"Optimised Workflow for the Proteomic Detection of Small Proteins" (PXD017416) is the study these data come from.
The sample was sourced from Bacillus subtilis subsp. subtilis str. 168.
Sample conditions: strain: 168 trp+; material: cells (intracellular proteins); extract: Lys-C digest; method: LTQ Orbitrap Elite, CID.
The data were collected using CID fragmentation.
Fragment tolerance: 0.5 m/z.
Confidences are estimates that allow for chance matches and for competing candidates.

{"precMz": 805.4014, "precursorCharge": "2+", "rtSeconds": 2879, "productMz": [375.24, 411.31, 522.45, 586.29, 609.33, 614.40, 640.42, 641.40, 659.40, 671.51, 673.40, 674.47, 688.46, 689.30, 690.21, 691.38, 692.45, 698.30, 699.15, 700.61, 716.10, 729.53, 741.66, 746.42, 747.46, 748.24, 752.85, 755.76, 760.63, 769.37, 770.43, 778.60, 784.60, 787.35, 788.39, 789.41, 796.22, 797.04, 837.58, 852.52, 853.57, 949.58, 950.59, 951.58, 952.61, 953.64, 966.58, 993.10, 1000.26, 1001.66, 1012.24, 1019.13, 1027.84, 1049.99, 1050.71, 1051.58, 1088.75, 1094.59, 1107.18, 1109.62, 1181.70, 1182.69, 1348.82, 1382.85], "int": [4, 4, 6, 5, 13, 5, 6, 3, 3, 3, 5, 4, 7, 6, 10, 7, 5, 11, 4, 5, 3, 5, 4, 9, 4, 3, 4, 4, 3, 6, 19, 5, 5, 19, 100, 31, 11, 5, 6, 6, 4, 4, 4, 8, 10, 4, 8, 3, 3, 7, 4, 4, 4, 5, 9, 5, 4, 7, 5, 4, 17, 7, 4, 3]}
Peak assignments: 375.24: y3 +IDK; 522.45: y4 +F; 609.33: y5 +S; 837.58: y7 +DI; 966.58: y8 +E; 1094.59: y9 +Q; 1181.70: y10 +S; 698.30: y12++ +TL; 1001.66: b9; 1088.75: b10 +S; 1348.82: b12 +FI; 949.58: y8-NH3; 411.31: b4-H2O; 796.22: precursor-H2O++; 1182.69: y10 13C
Interpretation: DVTLSQEDISFIDK - confident
Molecular formula: C70H112N16O27
Matched intensity: 22%
Protein match: Aldo-keto reductase IolS (iolS, P46336)
Observed mass: 1608.788 Da
Order not shown by the fragments: D1-V2, T3-L4, D8-I9, D13-K14